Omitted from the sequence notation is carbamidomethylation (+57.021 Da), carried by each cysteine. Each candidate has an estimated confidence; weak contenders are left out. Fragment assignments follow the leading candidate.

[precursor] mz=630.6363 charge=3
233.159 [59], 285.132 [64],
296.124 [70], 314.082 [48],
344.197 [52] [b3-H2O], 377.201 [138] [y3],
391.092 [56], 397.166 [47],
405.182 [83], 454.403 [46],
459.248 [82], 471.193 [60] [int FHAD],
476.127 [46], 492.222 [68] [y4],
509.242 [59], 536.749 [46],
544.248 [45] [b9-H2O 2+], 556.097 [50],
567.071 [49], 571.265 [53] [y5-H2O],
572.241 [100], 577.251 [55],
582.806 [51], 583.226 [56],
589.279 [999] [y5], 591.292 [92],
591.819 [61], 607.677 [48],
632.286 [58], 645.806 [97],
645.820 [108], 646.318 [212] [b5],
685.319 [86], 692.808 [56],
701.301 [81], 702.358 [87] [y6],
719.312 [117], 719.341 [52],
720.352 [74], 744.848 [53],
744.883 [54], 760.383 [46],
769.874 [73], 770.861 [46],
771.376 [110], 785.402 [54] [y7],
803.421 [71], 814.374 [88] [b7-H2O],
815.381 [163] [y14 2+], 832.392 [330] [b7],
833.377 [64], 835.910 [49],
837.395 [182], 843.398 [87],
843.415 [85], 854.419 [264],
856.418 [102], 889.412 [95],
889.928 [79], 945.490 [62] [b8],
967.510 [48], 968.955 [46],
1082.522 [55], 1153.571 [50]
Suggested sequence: LFTFHADICT[-18.0106]LPDTEK (prob. 85%)
Elemental formula: C86H128N20O26S; Mass error: -8.4 ppm; Intensity explained: 40%; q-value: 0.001; Observed mass: 1888.887 Da

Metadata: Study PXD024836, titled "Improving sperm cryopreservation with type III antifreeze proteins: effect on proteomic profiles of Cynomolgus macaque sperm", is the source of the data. Recorded for this sample: organism: Macaca fascicularis; material: sperm. Digestion enzyme: trypsin. The peptides were measured on timsTOF Pro.